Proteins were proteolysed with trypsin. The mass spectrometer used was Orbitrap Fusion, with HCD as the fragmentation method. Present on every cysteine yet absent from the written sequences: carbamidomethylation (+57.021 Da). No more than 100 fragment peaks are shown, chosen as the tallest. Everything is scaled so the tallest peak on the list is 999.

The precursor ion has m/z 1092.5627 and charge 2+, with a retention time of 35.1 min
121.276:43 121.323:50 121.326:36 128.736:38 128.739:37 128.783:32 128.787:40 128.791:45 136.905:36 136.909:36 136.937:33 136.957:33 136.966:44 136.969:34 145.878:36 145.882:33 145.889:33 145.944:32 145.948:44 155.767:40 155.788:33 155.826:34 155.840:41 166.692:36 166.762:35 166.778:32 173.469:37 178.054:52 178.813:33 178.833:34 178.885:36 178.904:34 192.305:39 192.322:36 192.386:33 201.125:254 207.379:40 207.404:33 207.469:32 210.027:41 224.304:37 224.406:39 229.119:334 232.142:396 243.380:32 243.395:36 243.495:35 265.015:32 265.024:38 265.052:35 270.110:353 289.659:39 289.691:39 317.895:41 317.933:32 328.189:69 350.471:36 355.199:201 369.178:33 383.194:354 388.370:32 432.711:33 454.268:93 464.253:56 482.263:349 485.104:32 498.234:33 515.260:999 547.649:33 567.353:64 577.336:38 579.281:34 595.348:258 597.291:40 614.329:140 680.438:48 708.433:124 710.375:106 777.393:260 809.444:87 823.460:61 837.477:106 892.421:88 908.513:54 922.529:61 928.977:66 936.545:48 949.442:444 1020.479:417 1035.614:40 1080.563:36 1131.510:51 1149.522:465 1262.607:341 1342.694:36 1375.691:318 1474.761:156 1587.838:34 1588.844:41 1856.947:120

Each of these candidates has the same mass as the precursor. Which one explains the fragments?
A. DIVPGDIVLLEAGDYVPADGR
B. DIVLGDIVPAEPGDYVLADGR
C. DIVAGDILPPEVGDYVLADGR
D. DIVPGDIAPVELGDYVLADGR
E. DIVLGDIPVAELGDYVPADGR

A

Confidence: 99%
Fragment assignments: 201.125 = a2, 229.119 = b2, 232.142 = y2, 270.110 = int PGD, 328.189 = b3, 369.178 = int VPGD, 383.194 = int PGDI, 454.268 = a5, 464.253 = b5-H2O, 482.263 = b5, 498.234 = y5-NH3, 515.260 = y5, 579.281 = b6-H2O, 595.348 = int PGDIVL, 597.291 = b6, 614.329 = y6, 710.375 = b7, 777.393 = y7, 809.444 = b8, 892.421 = y8, 922.529 = b9, 928.977 = y18²⁺, 949.442 = y9, 1020.479 = y10, 1035.614 = b10, 1131.510 = y11-H2O, 1149.522 = y11, 1262.607 = y12, 1375.691 = y13, 1474.761 = y14, 1587.838 = y15, 1588.844 = y15 M+1, 1856.947 = y18